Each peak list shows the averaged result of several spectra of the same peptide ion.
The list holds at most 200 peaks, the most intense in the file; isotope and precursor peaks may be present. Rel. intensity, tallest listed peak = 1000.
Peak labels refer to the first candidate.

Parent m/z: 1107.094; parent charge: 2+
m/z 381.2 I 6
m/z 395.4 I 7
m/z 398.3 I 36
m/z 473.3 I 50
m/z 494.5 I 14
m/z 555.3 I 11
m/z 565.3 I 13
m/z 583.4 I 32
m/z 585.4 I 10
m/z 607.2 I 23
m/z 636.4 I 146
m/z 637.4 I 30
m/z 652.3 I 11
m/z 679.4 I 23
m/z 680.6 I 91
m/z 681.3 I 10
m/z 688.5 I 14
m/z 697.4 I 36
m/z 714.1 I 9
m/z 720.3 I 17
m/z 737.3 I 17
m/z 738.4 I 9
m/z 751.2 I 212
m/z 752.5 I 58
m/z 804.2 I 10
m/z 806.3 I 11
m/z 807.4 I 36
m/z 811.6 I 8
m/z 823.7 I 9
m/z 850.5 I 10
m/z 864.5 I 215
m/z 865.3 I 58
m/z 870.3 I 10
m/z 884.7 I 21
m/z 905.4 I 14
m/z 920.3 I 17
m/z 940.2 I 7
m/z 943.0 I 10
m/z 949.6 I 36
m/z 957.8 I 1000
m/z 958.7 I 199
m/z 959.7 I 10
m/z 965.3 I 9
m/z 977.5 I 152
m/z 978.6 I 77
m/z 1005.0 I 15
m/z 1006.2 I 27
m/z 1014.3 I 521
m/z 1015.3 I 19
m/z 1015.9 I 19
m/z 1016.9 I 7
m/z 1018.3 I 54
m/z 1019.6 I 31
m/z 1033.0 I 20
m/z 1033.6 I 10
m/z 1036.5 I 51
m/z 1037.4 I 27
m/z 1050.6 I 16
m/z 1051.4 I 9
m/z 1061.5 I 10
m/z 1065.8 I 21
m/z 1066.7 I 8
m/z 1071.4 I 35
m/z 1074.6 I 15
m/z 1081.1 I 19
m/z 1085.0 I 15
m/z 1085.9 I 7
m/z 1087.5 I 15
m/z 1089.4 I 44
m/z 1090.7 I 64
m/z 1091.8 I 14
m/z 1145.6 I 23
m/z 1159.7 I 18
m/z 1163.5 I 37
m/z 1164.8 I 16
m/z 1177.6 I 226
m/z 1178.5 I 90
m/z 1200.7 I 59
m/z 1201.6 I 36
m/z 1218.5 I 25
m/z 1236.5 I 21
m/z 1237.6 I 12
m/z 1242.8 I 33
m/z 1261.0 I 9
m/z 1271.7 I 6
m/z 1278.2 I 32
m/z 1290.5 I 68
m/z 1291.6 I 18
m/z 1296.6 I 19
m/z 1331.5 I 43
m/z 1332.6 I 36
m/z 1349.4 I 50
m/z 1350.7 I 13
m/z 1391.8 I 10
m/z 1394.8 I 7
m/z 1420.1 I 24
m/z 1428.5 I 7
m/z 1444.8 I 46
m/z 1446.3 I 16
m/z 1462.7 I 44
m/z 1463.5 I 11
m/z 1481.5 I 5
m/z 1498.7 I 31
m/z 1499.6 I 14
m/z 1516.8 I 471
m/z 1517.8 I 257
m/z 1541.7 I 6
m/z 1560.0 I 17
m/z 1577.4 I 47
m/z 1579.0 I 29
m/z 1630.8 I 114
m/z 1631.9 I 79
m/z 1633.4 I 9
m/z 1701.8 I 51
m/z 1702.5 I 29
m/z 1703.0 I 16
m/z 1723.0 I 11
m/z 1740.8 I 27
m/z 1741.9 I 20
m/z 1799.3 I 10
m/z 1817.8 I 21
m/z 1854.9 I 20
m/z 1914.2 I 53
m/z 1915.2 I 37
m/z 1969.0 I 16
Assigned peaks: y4 (473.3) | y5 (636.4) | y6 (751.2) | y7 (864.5) | y8 (977.5) | y9 (1090.7) | y10 (1177.6) | y13 (1516.8) | y14 (1630.8) | y15 (1701.8) | y17(2+) (957.8) | y18(2+) (1014.3) | b6 (583.4) | b7 (697.4) | b10 (1036.5) | b12 (1236.5) | b14 (1462.7) | b16 (1740.8) | b17 (1854.9) | y13-H2O (1498.7) | b7-H2O (679.4) | b10-NH3 (1019.6) | b12-H2O (1218.5) | b14-H2O (1444.8) | y5 iso1 (637.4) | y8 iso1 (978.6) | b10 iso1 (1037.4) | y9 iso1 (1091.8) | y10 iso1 (1178.5) | b12 iso1 (1237.6) | b14 iso1 (1463.5) | y13-H2O iso1 (1499.6) | y13 iso1 (1517.8) | y14 iso1 (1631.9) | b16 iso1 (1741.9)
Interpretation: SVLPDANPELSLLLDYNLAR
Est. probability: 99%
Modifications: none
Molecular formula: C99H161N25O32
Calculated mass: 2212.1739 Da
Cleavages seen: 13 of 19
Source protein: Tetratricopeptide repeat protein 1 (tpr1, O42668)
Position in protein: 503-522

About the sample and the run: Derived from Schizosaccharomyces pombe. Fragmentation was carried out by CID. The fragment scans are low resolution (about ±0.5 m/z).